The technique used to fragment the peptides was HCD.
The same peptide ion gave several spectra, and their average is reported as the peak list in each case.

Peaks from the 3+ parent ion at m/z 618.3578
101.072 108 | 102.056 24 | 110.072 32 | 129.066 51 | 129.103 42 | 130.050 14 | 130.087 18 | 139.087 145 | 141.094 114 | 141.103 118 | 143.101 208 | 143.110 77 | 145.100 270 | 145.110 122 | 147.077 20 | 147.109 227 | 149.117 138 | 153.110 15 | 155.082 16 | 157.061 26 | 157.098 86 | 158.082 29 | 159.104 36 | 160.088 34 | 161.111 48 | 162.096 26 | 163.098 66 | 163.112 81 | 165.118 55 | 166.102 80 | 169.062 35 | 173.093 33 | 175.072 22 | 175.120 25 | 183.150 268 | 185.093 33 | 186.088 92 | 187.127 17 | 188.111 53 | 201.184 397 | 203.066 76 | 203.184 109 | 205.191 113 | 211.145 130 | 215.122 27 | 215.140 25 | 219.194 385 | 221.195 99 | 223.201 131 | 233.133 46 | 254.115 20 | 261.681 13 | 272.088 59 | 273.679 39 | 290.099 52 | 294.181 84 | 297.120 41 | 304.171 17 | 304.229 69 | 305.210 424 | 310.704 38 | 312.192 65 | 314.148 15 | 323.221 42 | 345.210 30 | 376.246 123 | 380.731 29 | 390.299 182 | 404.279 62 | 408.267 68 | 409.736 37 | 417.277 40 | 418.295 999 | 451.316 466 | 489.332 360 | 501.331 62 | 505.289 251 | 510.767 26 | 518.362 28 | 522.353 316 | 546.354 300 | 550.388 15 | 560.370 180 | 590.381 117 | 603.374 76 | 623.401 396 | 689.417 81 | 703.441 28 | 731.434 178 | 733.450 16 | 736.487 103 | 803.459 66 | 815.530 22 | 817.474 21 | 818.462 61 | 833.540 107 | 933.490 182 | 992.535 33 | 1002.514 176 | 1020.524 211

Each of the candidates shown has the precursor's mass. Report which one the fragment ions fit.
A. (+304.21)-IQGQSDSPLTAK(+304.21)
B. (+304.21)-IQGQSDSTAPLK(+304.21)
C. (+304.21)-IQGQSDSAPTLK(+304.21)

Choice A ((+304.21)-IQGQSDSPLTAK(+304.21)). The b and y ion matches total 14 for A, 10 for B and 10 for C.

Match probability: 99%
Ion assignments:
Imm-Q 101.072
y2++ 261.681
internal SDS-H2O 272.088
internal SDS 290.099
internal PLT-H2O 294.181
intact tag 305.210
internal PLT 312.192
internal QGQ 314.148
a1+ 390.299
y5-H2O++ 408.267
y5++ 417.277
b1+ 418.295
y1+ 451.316
a2+ 518.362
y2+ 522.353
b2+ 546.354
b3+ 603.374
y3+ 623.401
a4+ 703.441
b4+ 731.434
y4+ 736.487
y5-H2O+ 815.530
b5+ 818.462
y5+ 833.540
b6+ 933.490
a7+ 992.535
b7-H2O+ 1002.514
b7+ 1020.524